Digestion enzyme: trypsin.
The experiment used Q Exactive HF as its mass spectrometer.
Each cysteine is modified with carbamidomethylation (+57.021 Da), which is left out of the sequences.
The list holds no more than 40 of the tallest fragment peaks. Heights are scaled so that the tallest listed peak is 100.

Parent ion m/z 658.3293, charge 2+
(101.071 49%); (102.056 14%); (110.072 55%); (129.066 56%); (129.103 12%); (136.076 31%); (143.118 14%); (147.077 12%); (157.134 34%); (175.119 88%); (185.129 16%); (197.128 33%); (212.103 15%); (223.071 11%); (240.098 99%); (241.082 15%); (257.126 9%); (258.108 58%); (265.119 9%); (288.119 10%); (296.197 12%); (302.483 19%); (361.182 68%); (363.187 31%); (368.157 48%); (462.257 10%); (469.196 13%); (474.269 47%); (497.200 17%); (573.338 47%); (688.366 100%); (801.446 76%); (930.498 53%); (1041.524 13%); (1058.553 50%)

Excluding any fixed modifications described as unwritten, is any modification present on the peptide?
None.

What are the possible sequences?
EQQELDVIGER
Match confidence: very high, 99%
Lower-ranked matches: none found

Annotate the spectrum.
{"y1": 175.119, "y3": 361.182, "y4": 474.269, "y5": 573.338, "y6": 688.366, "y7": 801.446, "y8": 930.498, "y9": 1058.553, "b2": 258.108, "y9-NH3": 1041.524, "b2-H2O": 240.098, "b2-NH3": 241.082, "b3-H2O": 368.157, "b4-H2O": 497.200, "a1": 102.056, "internal-QQ": 257.126, "imm(Q)": 101.071}

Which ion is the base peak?
The ion at m/z 688.366 is y6, corresponding to the last 6 residues (DVIGER), charge 1+.